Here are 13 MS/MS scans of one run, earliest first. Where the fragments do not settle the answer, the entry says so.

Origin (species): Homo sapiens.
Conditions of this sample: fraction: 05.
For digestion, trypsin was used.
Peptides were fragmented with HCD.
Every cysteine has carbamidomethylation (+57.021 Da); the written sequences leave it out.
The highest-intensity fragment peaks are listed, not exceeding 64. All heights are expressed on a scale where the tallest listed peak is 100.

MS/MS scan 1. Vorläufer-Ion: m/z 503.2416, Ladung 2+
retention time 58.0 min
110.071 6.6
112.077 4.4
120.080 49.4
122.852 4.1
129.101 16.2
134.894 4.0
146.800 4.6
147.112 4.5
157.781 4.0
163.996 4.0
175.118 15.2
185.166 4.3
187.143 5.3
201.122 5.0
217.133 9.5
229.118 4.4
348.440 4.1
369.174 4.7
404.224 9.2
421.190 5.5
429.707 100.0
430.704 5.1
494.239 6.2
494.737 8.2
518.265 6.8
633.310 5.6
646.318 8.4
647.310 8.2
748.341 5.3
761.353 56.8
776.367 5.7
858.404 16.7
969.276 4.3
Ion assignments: {"175.12": "y1", "404.22": "y3", "518.27": "y4", "647.31": "y5", "761.35": "y6", "858.40": "y7", "429.71": "y7++", "421.19": "y7-NH3++", "217.13": "a2", "494.24": "prec-H2O++", "120.08": "imm F"}
Candidate: FPNQ[Deamidated]NQTR (55%) or FPN[Deamidated]QNQTR (35%)
Same sequence; the site is what is uncertain.

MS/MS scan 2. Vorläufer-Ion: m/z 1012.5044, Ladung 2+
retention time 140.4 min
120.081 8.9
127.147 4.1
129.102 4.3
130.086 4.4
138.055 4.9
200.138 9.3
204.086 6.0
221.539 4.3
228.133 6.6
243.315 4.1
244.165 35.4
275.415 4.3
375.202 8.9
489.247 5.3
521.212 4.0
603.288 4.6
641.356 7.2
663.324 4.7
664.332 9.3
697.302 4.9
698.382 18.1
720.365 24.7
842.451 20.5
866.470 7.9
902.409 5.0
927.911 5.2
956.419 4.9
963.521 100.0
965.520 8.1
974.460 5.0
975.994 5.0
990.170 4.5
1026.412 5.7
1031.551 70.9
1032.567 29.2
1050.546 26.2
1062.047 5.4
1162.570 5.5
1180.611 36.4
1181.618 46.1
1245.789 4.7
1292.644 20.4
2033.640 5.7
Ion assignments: {"244.17": "y2", "641.36": "y6", "698.38": "y7", "866.47": "y9", "963.52": "y10", "1050.55": "y11", "1292.64": "y14", "228.13": "b2", "375.20": "b3", "489.25": "b4", "603.29": "b5", "902.41": "b8", "129.10": "y1-H2O", "130.09": "y1-NH3", "956.42": "b9-NH3", "200.14": "a2", "120.08": "imm F"}
Candidate: NLFNNQGNASPPAGPSNVPK selected as M+1 (90%)

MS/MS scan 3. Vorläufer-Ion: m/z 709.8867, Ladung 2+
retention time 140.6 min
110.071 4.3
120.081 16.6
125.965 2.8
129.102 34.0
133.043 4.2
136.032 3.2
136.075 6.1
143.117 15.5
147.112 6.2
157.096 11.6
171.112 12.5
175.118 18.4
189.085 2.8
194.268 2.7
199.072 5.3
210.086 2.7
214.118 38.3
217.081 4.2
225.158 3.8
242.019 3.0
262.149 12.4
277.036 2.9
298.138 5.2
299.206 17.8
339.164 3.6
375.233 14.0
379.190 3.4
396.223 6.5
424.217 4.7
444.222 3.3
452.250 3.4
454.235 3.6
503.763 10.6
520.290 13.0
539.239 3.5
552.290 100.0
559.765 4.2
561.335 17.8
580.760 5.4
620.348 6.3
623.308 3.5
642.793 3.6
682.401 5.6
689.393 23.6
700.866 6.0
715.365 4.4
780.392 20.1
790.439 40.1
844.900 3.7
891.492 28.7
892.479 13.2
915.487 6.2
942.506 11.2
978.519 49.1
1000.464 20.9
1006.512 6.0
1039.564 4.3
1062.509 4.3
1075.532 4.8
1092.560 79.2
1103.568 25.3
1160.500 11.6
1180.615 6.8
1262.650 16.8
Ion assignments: {"175.12": "y1", "262.15": "y2", "375.23": "y3", "561.34": "y5", "689.39": "y6", "790.44": "y7", "891.49": "y8", "978.52": "y9", "1092.56": "y10", "157.10": "b2", "214.12": "b3", "1075.53": "y10-NH3", "424.22": "b5-NH3", "129.10": "a2", "143.12": "internal GL-CO", "171.11": "internal GL", "189.09": "internal ST"}
Candidate: GVGLNSTTQSVLSR (99%)

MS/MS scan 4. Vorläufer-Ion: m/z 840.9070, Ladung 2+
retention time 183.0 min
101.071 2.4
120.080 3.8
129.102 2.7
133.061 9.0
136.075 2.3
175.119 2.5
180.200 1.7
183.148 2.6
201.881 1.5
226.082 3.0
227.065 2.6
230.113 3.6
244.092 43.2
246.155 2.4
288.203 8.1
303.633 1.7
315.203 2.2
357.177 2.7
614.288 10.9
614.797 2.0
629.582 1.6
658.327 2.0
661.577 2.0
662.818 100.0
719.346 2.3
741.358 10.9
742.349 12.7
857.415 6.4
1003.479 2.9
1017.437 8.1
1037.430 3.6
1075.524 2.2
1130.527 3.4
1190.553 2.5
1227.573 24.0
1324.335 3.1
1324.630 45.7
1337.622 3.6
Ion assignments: {"175.12": "y1", "288.20": "y2", "857.42": "y6", "1017.44": "y7", "1130.53": "y8", "1227.57": "y9", "614.29": "y9++", "1324.63": "y10", "662.82": "y10++", "244.09": "b2", "357.18": "b3", "226.08": "b2-H2O", "227.07": "b2-NH3", "101.07": "imm Q", "136.08": "imm Y"}
Candidate: N[Deamidated]QLPPICYNYEIR (50%) or NQ[Deamidated]LPPICYNYEIR (45%)
Same sequence; the site is what is uncertain.

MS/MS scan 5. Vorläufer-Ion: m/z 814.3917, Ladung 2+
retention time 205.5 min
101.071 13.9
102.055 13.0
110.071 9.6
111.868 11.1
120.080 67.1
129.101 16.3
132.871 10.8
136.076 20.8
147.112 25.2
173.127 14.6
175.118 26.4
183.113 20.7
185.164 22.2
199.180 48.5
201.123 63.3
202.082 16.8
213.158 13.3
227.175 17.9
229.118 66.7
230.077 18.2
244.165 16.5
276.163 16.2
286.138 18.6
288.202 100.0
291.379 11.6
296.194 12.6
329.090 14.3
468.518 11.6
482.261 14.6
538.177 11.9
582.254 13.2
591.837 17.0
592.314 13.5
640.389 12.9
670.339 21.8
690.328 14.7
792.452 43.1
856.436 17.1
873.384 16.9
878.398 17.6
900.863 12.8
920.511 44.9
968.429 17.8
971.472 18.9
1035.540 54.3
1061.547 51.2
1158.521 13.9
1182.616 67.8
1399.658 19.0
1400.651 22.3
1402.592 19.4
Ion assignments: {"175.12": "y1", "288.20": "y2", "792.45": "y6", "920.51": "y7", "1035.54": "y8", "1182.62": "y9", "1399.66": "y11", "229.12": "b2", "286.14": "b3", "201.12": "a2", "199.18": "internal LL-CO", "227.18": "internal LL", "101.07": "imm Q", "102.06": "imm E", "120.08": "imm F", "136.08": "imm Y", "1400.65": "y11 M+1"}
Candidate: VEGCFN[Deamidated]QLLYDIR (95%)

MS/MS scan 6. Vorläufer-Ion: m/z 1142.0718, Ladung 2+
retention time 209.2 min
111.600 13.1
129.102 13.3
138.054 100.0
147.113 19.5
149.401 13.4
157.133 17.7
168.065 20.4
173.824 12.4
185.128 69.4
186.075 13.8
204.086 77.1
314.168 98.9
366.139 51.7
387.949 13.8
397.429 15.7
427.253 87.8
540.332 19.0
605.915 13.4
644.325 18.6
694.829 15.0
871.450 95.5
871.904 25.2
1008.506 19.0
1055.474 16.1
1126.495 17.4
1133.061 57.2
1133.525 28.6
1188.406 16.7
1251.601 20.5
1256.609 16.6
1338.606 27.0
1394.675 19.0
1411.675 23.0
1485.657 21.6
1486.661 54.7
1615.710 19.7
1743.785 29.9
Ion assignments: {"147.11": "y1", "871.45": "y8", "1008.51": "y9", "1251.60": "y11", "1338.61": "y12", "871.90": "y15++", "185.13": "b2", "314.17": "b3", "427.25": "b4", "540.33": "b5", "1411.68": "b12", "129.10": "y1-H2O", "1256.61": "b11-H2O", "1394.68": "b12-NH3", "157.13": "a2", "1133.06": "prec-NH3++"}
Candidate: AIELLQEFSDQHPENAAEIK selected as M+1 (90%)

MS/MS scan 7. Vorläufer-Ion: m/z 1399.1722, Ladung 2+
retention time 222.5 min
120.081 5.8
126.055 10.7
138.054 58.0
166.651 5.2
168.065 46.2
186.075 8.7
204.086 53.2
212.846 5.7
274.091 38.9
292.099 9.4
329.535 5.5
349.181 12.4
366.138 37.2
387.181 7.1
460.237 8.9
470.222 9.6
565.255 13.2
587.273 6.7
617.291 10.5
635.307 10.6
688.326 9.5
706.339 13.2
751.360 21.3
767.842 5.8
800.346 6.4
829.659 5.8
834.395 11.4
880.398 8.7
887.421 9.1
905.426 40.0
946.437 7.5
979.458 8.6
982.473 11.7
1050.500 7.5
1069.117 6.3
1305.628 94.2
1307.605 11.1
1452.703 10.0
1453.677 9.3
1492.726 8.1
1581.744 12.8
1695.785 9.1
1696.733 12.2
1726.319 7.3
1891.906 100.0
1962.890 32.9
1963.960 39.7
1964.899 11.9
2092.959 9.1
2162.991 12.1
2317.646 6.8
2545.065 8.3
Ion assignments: {"349.18": "y3", "565.26": "y5", "751.36": "y7", "880.40": "y8", "979.46": "y9", "1050.50": "y10", "1305.63": "y13", "1452.70": "y14", "1695.79": "y16", "1891.91": "y18", "946.44": "y18++", "635.31": "b6", "706.34": "b7", "834.40": "b8", "905.43": "b9", "470.22": "b5-H2O", "617.29": "b6-H2O", "688.33": "b7-H2O", "887.42": "b9-H2O", "120.08": "imm F"}
Candidate: TSGELFAQAPVDQFPGTAVESVTDSSR selected as M+1 (90%)

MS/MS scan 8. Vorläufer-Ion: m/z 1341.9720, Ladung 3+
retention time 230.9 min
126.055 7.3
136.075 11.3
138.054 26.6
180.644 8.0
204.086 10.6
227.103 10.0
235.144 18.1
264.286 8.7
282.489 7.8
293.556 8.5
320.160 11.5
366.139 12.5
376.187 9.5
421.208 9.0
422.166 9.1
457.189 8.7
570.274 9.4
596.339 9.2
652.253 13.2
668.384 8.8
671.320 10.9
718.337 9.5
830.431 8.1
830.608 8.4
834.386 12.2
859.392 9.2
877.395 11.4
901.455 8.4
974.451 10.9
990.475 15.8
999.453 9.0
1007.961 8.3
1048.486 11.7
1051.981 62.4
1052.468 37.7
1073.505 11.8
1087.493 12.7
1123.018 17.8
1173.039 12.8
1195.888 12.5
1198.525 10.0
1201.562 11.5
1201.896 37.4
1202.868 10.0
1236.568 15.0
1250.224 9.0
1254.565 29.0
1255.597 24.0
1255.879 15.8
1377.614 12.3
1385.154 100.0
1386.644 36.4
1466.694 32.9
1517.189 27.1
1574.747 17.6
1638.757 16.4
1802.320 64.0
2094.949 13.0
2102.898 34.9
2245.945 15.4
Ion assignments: {"422.17": "y3", "652.25": "y5", "1198.53": "y11", "1051.98": "y19++", "1087.49": "y20++", "1123.02": "y21++", "1385.15": "y26++", "1466.69": "y27++", "320.16": "b3", "421.21": "b4", "877.40": "b8", "990.48": "b9", "1254.57": "b11", "859.39": "b8-H2O", "1073.51": "b10-H2O", "1236.57": "b11-H2O", "235.14": "a2", "457.19": "internal PETE", "570.27": "internal PETEL", "596.34": "internal PTNIVA", "671.32": "internal PETELT", "136.08": "imm Y"}
Candidate: VYGTPETELTYPTNIVAAPLAEEEHVSSATSITECDK selected as M+1 (90%)

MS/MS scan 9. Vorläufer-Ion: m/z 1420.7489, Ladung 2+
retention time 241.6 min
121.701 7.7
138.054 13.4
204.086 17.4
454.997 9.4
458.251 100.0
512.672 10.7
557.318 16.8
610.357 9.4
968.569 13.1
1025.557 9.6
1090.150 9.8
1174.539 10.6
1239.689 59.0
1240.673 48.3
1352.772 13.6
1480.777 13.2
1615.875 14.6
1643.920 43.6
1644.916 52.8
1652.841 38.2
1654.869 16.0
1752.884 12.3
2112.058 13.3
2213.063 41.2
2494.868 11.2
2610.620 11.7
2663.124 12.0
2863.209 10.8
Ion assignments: {"458.25": "y3", "557.32": "y4", "1239.69": "y11", "1352.77": "y12", "2112.06": "y20", "610.36": "b6-H2O"}
Candidate: TVVNTITGSTN[Deamidated]VGDQLPTGQLSVVPWR (30%) or TVVNTITGSTNVGDQLPTGQLSVVPWR selected as M+1 (15%) or TVVNTITGSTNVGDQ[Deamidated]LPTGQLSVVPWR (15%)

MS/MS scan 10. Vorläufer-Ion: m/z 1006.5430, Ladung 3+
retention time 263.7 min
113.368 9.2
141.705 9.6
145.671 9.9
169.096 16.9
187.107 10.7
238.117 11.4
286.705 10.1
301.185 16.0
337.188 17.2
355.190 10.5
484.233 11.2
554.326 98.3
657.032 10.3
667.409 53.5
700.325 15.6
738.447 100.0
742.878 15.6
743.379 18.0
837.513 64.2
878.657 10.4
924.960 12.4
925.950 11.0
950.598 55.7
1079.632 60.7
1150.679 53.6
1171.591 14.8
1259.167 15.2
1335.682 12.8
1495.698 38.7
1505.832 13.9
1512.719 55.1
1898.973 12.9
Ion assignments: {"301.19": "y3", "554.33": "y6", "667.41": "y7", "738.45": "y8", "837.51": "y9", "950.60": "y10", "1079.63": "y11", "1150.68": "y12", "700.33": "b13++", "1512.72": "b14", "484.23": "b5-NH3", "1495.70": "b14-NH3", "924.96": "b18-H2O++", "169.10": "internal PA", "187.11": "internal SV"}
Candidate: QTSAILQQHYGGDIPASVAELVALPGVGPK selected as M+1 (90%)

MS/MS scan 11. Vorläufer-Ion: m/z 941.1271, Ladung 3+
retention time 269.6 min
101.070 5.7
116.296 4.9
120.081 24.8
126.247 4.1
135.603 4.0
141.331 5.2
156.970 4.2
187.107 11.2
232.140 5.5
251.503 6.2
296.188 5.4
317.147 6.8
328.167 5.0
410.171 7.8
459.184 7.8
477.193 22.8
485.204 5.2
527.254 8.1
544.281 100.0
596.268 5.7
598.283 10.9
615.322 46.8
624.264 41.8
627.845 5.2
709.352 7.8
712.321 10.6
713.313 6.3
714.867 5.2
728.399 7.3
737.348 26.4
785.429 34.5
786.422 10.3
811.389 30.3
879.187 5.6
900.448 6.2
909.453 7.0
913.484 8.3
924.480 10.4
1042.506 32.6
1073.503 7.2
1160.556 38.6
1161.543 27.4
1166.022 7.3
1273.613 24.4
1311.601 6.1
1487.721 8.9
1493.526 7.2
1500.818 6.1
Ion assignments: {"232.14": "y2", "544.28": "y5", "615.32": "y6", "728.40": "y7", "785.43": "y8", "913.48": "y9", "1073.50": "y10", "1160.56": "y11", "1273.61": "y12", "1042.51": "y20++", "477.19": "b4", "624.26": "b5", "737.35": "b6", "527.25": "y5-NH3", "598.28": "y6-NH3", "459.18": "b4-H2O", "187.11": "a2", "596.27": "a5", "709.35": "a6", "410.17": "internal FDF", "101.07": "imm Q", "120.08": "imm F"}
Candidate: DVFDFIPGSDQLNVISCQGLAPSQGR selected as M+1 (90%)

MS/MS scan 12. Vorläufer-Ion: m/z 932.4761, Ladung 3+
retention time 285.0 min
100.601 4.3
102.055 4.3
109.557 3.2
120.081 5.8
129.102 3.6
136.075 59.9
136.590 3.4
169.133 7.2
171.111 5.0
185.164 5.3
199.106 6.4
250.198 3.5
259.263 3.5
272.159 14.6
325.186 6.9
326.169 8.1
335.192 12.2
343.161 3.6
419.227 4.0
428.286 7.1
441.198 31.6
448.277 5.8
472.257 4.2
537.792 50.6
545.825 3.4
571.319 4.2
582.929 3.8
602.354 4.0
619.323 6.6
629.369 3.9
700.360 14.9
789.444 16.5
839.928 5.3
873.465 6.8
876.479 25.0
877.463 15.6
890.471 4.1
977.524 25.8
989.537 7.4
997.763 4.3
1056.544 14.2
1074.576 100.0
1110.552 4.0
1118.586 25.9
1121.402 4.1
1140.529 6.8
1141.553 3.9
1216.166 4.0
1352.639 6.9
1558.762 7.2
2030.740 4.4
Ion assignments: {"335.19": "y3", "448.28": "y4", "789.44": "y8", "876.48": "y9", "977.52": "y10", "1074.58": "y11", "537.79": "y11++", "619.32": "y12++", "272.16": "b3", "419.23": "b4", "629.37": "b6", "890.47": "b8", "989.54": "b9", "1118.59": "b10", "1558.76": "b14", "129.10": "y1-H2O", "171.11": "internal GI", "199.11": "internal PT", "325.19": "internal PLN", "326.17": "internal VEP", "343.16": "internal PTSG", "441.20": "internal PVED", "472.26": "internal FPLN", "571.32": "internal PLNFV", "700.36": "internal PLNFVE", "102.06": "imm E", "120.08": "imm F", "136.08": "imm Y"}
Candidate: TGIFPLNFVEPVEDYPTSGANVLSTK (99%)

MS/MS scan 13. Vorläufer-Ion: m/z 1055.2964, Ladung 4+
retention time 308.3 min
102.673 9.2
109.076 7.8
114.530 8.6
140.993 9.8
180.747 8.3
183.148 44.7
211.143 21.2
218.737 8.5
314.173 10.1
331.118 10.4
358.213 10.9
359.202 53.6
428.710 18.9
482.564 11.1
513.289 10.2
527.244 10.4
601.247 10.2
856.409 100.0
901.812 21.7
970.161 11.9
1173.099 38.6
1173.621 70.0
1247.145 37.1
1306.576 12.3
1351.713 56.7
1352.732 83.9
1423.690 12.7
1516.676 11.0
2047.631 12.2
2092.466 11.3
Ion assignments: {"359.20": "y3", "856.41": "y8", "428.71": "y8++", "1423.69": "y13", "1173.10": "y21++", "1351.71": "y24++", "314.17": "b3", "1306.58": "b13", "183.15": "internal PL-CO", "211.14": "internal PL", "358.21": "internal PIF"}
Candidate: VDVFN[Deamidated]ANSNLSSGPLPIFPLEQLVNKPVEELPEGVDPSR (15%) or VDVFNAN[Deamidated]SNLSSGPLPIFPLEQLVNKPVEELPEGVDPSR (15%) or VDVFNANSN[Deamidated]LSSGPLPIFPLEQLVNKPVEELPEGVDPSR (15%)
Same sequence; the site is what is uncertain.